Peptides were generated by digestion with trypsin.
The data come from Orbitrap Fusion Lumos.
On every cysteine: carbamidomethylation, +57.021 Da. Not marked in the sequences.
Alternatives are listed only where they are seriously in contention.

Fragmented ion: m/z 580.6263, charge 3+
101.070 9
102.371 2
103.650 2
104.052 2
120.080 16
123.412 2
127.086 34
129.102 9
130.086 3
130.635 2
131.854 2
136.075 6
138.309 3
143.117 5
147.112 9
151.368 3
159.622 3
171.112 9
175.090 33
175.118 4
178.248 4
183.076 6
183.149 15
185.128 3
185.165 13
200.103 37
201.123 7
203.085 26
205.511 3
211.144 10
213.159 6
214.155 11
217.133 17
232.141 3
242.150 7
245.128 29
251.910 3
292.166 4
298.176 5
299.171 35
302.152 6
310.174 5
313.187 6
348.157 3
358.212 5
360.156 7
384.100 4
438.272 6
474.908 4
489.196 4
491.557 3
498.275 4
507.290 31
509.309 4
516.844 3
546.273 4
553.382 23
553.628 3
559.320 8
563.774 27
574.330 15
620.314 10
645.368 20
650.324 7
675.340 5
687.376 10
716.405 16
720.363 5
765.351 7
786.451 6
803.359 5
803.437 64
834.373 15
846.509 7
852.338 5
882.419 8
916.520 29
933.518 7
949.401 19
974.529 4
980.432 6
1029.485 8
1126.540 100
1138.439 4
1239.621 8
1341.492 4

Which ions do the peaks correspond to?
101.070 is imm. Q; 104.052 is imm. M; 120.080 is imm. F; 129.102 is y1-H2O; 130.086 is y1-NH3; 136.075 is imm. Y; 147.112 is y1; 175.090 is a2; 203.085 is b2; 299.171 is VAQ internal; 302.152 is b3; 313.187 is AQI internal; 358.212 is IPF internal; 360.156 is PFD internal; 438.272 is y3; 489.196 is PFDE internal; 509.309 is y4; 563.774 is y9++; 620.314 is y10++; 675.340 is y11-H2O++; 882.419 is y7; 1029.485 is y8; 1126.540 is y9; 1239.621 is y10

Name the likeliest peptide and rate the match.
AMVAQIPFDEEAYKK (probable)

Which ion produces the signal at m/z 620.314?
m/z: 620.314 | Ion: y10++ | Description: the last 10 residues (IPFDEEAYKK), charge 2+

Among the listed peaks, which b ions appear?
b2 and b3.

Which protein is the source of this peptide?
Peptidase M20 (CTI16_11100, A0A0T7APY7), residues 258 to 272 (not unique: other genes encoding it, 5).

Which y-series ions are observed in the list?
y1, y3, y4, y7, y8, y9 and y10.